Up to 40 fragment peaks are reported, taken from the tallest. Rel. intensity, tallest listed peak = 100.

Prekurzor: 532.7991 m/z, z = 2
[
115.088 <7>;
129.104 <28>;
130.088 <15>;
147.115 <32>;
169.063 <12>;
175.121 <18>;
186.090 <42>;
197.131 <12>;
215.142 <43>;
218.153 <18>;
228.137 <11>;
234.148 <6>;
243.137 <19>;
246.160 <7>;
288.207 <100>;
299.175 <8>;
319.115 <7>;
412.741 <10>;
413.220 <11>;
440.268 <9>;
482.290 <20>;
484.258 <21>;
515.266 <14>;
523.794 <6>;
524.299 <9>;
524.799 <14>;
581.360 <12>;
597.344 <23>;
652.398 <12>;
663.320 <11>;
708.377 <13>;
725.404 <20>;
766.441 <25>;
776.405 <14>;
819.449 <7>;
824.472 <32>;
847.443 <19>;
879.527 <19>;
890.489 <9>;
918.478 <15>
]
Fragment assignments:
y1 147.115
y2 218.153
b5 663.320
b6 776.405
b7 847.443
b8 918.478
y1-18 129.104
y1-17 130.088
a7 819.449
a8 890.489
precursor-18^2 523.794
Interpretation: ERDYVLAAK
P(correct): 98%
Lower-ranked matches: none close
PTMs: none
Theoretical neutral mass: 1063.5662 Da
Error: +16.4 ppm
Bond coverage: 4 of 8

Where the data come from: Peptides were generated by digestion with trypsin. The instrument in this experiment was Q Exactive HF-X; ions were fragmented by HCD.